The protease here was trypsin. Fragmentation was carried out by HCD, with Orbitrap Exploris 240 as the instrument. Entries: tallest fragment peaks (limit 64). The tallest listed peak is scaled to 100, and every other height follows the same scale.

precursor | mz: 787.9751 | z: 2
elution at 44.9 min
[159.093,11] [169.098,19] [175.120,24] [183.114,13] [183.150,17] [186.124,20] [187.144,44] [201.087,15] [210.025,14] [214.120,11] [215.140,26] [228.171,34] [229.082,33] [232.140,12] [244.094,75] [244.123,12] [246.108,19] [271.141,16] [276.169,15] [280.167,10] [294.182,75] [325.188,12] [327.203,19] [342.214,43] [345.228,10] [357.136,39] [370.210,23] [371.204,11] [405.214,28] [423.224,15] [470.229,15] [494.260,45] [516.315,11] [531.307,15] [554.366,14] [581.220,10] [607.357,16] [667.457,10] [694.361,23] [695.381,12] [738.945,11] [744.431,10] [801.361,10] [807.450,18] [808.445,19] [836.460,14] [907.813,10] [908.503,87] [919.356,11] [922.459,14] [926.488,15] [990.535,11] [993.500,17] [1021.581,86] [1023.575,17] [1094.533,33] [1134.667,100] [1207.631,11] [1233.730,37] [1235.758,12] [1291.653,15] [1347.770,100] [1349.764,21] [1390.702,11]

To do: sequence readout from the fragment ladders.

Neutral precursor mass: 1573.936 Da, from m/z 787.9751 at charge 2+.

y-ion series, C-terminus onward, starting at 19.018 (water plus a proton):
y1 175.120: +156.102 = R
y2 232.140: +57.020 = G
y3 345.228: +113.088 = L/I
y4 531.307: +186.079 = W
y5 694.361: +163.054 = Y
y6 807.450: +113.089 = L/I
y7 908.503: +101.053 = T
y8 1021.581: +113.078 = L/I
y9 1134.667: +113.086 = L/I
y10 1233.730: +99.063 = V
y11 1347.770: +114.040 = N
From the last y ion to the intact peptide (MH+): 227.17 = a gap that may be K + V (this step gives no order)

The b ions, taken from the N-terminus, build up from a proton (1.007):
b2 228.171: +227.164 = a gap that may be K + V (this step gives no order)
b3 342.214: +114.043 = N
b5 554.366: +212.152 = a gap that may be L/I + V (this step gives no order)
b6 667.457: +113.091 = L/I

These singly charged ions give only part of the sequence: <gap 227.164>NVLLTLYWLGR. Any L could be I.

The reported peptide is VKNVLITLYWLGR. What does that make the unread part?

The gap of 227.164 is VK, calculated 227.163.
The whole peptide comes to 1573.934 Da, against 1573.936 measured.

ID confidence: 0.99
Peak annotations:
imm. W: 159.093
y1: 175.120
int(NV-CO): 186.124
int(IT-CO): 187.144
int(NV): 214.120
int(IT): 215.140
b2: 228.171
y2: 232.140
b3-NH3: 325.188
int(NVL): 327.203
b3: 342.214
y3: 345.228
y4: 531.307
b5: 554.366
b10-NH3++: 607.357
b6: 667.457
y5: 694.361
y6: 807.450
y7: 908.503
y8: 1021.581
y9: 1134.667
y10: 1233.730
y11: 1347.770